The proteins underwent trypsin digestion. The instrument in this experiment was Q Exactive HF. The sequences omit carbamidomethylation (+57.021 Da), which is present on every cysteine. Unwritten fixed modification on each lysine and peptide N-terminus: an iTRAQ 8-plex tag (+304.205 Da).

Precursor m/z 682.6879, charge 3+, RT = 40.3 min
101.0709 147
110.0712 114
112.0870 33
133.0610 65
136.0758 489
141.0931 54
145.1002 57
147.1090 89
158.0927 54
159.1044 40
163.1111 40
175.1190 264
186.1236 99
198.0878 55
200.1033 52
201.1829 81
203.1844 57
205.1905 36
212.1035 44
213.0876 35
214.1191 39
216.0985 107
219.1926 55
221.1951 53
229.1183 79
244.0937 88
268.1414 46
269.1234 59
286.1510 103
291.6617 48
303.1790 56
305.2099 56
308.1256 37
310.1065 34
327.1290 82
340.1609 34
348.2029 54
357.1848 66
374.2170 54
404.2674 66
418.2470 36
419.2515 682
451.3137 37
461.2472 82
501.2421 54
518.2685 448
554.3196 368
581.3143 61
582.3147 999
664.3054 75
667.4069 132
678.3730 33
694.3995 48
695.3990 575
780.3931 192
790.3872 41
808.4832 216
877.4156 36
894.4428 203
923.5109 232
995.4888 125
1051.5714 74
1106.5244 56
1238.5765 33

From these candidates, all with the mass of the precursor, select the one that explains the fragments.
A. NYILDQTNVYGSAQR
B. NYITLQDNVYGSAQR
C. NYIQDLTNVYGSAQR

A; NYILDQTNVYGSAQR. Matches (b and y ions) = 15 for A, 10 for B and 12 for C.

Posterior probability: 0.99
Identified fragments: 101.0709 is imm Q, 112.0870 is imm R-NH3, 136.0758 is imm Y, 158.0927 is y1-NH3, 175.1190 is y1, 186.1236 is int NV-CO, 198.0878 is int TN-H2O, 200.1033 is int AQ, 214.1191 is int NV, 216.0985 is int TN, 229.1183 is int LD, 244.0937 is int DQ, 286.1510 is y2-NH3, 303.1790 is y2, 305.2099 is cleaved tag, 308.1256 is int YGS, 357.1848 is y3-NH3, 374.2170 is y3, 419.2515 is b1, 461.2472 is y4, 501.2421 is y5-NH3, 518.2685 is y5, 554.3196 is a2, 582.3147 is b2, 664.3054 is y6-NH3, 667.4069 is a3, 678.3730 is b3-NH3, 695.3990 is b3, 780.3931 is y7, 808.4832 is b4, 877.4156 is y8-NH3, 894.4428 is y8, 923.5109 is b5, 995.4888 is y9, 1051.5714 is b6, 1106.5244 is y10-NH3, 1238.5765 is y11